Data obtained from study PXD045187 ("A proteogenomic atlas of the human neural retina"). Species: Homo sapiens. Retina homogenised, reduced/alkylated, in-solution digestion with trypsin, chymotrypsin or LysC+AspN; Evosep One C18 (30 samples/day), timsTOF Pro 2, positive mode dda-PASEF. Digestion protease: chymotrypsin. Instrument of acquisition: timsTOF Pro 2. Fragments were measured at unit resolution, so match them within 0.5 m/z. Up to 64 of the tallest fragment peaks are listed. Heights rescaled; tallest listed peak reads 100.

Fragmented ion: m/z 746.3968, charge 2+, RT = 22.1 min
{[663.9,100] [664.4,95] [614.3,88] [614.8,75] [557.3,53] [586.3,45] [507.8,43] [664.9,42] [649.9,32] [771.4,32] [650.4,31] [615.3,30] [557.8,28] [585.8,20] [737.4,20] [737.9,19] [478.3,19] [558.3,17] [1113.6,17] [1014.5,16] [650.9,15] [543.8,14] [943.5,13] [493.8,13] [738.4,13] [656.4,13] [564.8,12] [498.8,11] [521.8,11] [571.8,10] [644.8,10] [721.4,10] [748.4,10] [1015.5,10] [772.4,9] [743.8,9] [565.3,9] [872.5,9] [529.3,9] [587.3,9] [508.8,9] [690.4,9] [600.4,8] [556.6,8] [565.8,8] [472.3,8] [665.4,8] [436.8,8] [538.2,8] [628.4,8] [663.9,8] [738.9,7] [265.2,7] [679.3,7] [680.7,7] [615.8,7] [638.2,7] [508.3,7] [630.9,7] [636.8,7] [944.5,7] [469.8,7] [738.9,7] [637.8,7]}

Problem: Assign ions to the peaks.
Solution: y2 +VF = 265.2, y5 +VGG = 478.3, y8 +TAA = 721.4, b6 = 557.3, b7 +V = 656.4, b8 +D = 771.4, b9 +T = 872.5, b9^2 = 436.8, b10 +A = 943.5, b11 +A = 1014.5, b11^2 = 507.8, b12 +V = 1113.6, b13^2 +G = 585.8, b14^2 +G = 614.3, b15^2 +V = 663.9, a5 = 472.3, a6 = 529.3, a7 = 628.4, p-18^2 = 737.4, b8+i = 772.4, b10+i = 944.5, b11+i = 1015.5

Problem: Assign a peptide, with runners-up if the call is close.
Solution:
1. KRGTGGVDTAAVGGVF - very high, 99%

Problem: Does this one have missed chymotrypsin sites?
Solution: No missed sites.